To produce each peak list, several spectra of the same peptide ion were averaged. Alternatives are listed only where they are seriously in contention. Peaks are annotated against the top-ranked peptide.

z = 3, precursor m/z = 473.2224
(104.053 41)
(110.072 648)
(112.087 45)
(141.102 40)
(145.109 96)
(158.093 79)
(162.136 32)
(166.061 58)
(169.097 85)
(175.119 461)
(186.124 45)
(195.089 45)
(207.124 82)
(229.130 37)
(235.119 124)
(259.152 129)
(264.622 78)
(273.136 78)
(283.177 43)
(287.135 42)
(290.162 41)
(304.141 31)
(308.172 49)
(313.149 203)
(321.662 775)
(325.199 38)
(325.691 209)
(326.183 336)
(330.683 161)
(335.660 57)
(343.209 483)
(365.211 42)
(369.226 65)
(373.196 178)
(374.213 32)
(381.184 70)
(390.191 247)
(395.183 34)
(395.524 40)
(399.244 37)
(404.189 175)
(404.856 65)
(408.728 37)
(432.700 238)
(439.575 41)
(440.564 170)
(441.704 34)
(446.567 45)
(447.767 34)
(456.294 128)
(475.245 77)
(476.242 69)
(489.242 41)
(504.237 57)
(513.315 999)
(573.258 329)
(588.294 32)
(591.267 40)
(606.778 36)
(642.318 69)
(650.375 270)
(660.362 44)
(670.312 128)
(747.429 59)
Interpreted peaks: 175.119: y1 +R | 343.209: y3 +PA | 456.294: y4 +I | 513.315: y5 +G | 650.375: y6 +H | 325.691: y6^2 | 747.429: y7 +P | 259.152: b1 +[+144.1021]-N | 373.196: b2 +N | 504.237: b3 +M | 158.093: y1-NH3 | 229.130: y2-NH3 | 325.199: y3-H2O | 326.183: y3-NH3 | 408.728: y8-H3PO4^2 | 573.258: b4-H3PO4 | 670.312: b5-H3PO4 | 404.189: b6-H3PO4^2 | 432.700: b7-H3PO4^2 | 489.242: b8-H3PO4^2 | 476.242: a3 | 440.564: prec-H3PO4^3 | 141.102: internal PA-CO | 169.097: internal PA | 195.089: internal HG | 207.124: internal PH-CO | 235.119: internal PH | 308.172: internal HGI | 104.053: immonium M | 110.072: immonium H | 112.087: immonium R-NH3 | 145.109: cleaved tag
Hits:
1. [+144.1021]-NNMS[+79.9663]PHGIPAR | 0.99
Modified residues: an iTRAQ 4-plex tag on the N-terminus and phosphorylation on S4
Backbone bonds with an ion: 9 of 10
Protein match: Metastasis-associated protein MTA1 (Mta1, Q8K4B0)
Organism: Mus musculus
Residues whose order the peaks leave open: P9-A10

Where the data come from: Source organism: Mus musculus. Acquired with HCD fragmentation.